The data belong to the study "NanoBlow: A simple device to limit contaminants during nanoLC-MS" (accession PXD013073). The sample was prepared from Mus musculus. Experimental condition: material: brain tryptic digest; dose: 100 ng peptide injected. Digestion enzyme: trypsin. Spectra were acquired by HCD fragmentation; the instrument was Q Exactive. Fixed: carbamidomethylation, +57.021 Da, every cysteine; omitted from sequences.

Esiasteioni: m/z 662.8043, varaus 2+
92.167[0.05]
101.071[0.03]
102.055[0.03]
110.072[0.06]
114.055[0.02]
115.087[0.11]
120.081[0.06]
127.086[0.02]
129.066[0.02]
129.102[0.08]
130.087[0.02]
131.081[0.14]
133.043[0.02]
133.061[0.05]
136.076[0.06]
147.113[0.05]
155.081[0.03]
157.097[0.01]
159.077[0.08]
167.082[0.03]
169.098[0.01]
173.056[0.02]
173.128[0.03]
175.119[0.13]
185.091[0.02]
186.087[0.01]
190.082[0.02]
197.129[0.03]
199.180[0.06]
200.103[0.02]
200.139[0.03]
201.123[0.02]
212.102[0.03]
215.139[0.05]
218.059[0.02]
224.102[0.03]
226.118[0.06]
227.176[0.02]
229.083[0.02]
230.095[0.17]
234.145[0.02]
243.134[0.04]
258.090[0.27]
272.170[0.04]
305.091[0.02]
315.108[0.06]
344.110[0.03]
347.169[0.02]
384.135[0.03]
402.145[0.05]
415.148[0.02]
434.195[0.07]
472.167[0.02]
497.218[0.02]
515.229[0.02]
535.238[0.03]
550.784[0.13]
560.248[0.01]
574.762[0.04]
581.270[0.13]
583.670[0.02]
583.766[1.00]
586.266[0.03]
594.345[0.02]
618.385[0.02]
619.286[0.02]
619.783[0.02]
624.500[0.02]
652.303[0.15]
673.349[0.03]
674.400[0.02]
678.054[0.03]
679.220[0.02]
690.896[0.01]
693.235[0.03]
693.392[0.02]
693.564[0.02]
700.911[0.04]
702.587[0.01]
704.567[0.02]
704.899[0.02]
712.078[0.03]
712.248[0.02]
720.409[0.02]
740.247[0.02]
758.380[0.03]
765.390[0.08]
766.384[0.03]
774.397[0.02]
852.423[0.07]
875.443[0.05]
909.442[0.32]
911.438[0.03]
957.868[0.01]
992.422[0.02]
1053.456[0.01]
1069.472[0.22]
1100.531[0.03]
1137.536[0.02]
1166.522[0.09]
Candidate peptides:
#1 SAPCGSLAFSGDR: confident, 99%
Elemental formula: C54H85N17O20S; Precursor error: +4.8 ppm; Intensity explained: 61%; Bonds covered: 11 of 12; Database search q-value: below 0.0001; Source protein: Microtubule-associated protein 1A (Map1a, Q9QYR6); Residues: 2162-2174; Protein's organism: Mus musculus; Neutral mass: 1323.594 Da
Peaks accounted for:
ion	m/z
imm(F)	120.081
a2	131.081
imm(C(cam))	133.043
b2	159.077
int AP	169.098
int GD	173.056
int SL-CO	173.128
y1	175.119
int SL	201.123
int CG	218.059
int PC-CO	230.095
int PC	258.090
int CGS	305.091
y3	347.169
int PCGS	402.145
y4	434.195
int PCGSL	515.229
y10²⁺	535.238
y11-H2O²⁺	574.762
y5	581.270
y11²⁺	583.766
int PCGSLA	586.266
y12²⁺	619.286
y12²⁺ iso1	619.783
y6	652.303
y7	765.390
y8	852.423
y9	909.442
y10	1069.472
y11	1166.522